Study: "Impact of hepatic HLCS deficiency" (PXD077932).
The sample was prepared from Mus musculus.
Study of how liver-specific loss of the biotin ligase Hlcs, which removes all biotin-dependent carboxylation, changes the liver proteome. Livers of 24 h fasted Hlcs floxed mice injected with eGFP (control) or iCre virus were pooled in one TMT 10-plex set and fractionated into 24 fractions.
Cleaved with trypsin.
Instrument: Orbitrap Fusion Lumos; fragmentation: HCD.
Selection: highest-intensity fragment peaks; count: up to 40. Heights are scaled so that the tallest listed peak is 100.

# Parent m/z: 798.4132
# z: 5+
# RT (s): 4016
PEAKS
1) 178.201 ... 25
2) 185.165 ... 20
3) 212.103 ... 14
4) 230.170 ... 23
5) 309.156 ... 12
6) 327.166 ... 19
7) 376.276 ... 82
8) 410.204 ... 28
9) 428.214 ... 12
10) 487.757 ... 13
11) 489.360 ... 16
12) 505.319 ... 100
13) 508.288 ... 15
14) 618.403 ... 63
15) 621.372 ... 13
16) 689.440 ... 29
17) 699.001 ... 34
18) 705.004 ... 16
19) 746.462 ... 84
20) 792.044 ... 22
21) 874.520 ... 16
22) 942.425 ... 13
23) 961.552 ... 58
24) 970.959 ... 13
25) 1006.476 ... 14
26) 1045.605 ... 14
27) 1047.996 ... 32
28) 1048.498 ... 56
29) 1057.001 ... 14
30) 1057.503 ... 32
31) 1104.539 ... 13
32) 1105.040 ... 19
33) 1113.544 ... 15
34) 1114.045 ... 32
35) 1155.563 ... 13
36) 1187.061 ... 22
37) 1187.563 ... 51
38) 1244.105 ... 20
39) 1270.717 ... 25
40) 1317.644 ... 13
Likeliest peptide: (+229.16)-SHAISEHVEDAGVHSGDATLMLPTQTISQGAIEK(+229.16) (fairly confident)
Modified residues: a TMT 6/10/11-plex tag on the N-terminus and a TMT 6/10/11-plex tag on K34
Chemical formula: C165[13C]8H281N45[15N]2O58S
Monoisotopic mass: 3987.0413 Da
Mass error: -2.9 ppm
Explained intensity: 53%
Bonds covered: 9 of 33
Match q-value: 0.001
Measured neutral mass: 3987.030 Da
Ion assignments:
ion	m/z
cleaved tag	230.17
PTQ-18 internal	309.16
PTQ internal	327.17
y1	376.28
PTQT internal	428.21
y2	505.32
y3	618.40
y4	689.44
y5	746.46
b21^3+	792.04
y6	874.52
y7	961.55
b21^2+	1187.56
b22^2+	1244.11